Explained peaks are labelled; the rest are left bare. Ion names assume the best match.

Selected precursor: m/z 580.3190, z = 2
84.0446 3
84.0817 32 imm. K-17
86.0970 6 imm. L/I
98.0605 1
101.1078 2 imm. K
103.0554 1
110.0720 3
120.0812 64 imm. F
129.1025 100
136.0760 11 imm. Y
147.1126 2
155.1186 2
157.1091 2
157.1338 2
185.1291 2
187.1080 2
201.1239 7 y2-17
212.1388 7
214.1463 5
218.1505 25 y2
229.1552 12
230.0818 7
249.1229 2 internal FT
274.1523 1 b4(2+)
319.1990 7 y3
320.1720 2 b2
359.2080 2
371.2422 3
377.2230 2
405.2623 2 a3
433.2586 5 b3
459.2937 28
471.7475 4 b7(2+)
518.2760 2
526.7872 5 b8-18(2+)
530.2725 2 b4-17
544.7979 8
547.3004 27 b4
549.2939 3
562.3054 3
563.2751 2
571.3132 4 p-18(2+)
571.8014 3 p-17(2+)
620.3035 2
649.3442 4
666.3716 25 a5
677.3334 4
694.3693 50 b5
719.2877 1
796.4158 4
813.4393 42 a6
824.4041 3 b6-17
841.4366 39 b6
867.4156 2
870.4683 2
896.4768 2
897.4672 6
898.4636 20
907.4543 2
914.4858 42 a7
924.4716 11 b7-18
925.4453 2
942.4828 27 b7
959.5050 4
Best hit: RYLNFFTKA
Assignment confidence: firm, 99%
PTMs: none; Elemental formula: C56H82N14O13; Calculated monoisotopic mass: 1158.6186 Da; Error: +4.2 ppm; Bonds covered: 6 of 8; From protein: Proliferating cell nuclear antigen (PCNA, P12004); Location: 210-218; Measured neutral mass: 1158.623 Da; Order not fixed by the main ion series: R1-Y2, K8-A9

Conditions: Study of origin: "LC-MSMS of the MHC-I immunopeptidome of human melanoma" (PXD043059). The sample is from Homo sapiens. Sample details: extract: MHC class I immunoprecipitated peptides. Which protease was used? None; the peptides were measured undigested. Recorded on orbitrap.